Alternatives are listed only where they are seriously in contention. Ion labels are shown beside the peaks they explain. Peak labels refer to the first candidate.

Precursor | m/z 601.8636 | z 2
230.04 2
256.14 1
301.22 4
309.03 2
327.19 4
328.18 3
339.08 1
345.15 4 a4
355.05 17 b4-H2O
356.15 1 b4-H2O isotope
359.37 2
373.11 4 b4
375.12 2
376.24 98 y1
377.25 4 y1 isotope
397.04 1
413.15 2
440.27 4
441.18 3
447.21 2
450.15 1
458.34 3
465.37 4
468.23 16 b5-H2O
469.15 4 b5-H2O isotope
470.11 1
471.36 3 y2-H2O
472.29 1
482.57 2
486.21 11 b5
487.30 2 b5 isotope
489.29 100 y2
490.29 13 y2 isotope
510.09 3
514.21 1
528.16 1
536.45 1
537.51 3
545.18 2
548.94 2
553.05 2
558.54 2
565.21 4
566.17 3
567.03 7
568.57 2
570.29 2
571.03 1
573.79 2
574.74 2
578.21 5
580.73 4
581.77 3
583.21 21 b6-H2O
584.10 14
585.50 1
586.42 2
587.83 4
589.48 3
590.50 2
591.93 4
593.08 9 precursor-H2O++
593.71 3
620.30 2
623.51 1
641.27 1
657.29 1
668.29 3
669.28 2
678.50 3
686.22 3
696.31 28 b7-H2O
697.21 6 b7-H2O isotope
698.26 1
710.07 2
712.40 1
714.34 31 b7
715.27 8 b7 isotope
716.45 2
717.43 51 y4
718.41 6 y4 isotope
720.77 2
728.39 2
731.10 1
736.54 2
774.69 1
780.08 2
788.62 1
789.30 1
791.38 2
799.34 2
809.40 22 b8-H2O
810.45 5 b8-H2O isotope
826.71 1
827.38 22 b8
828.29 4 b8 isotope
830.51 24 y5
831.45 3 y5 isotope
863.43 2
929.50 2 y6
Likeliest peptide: EGSVLDILK[TMT6plex] (secure, 99%)
PTMs: a TMT 6/10/11-plex tag on K9; Mass error: +0.5 ppm; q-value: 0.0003; Protein: Nuclear pore complex protein Nup153 (NUP153, P49790); Location: 605-613; Measured neutral mass: 1201.713 Da

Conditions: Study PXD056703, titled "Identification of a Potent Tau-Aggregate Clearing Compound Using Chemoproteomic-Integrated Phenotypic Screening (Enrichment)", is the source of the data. Biological source: Homo sapiens. Enzymatic digestion was performed using trypsin. Acquired on Orbitrap Fusion Lumos with CID. Low-resolution MS/MS; allow 0.5 m/z on fragment masses.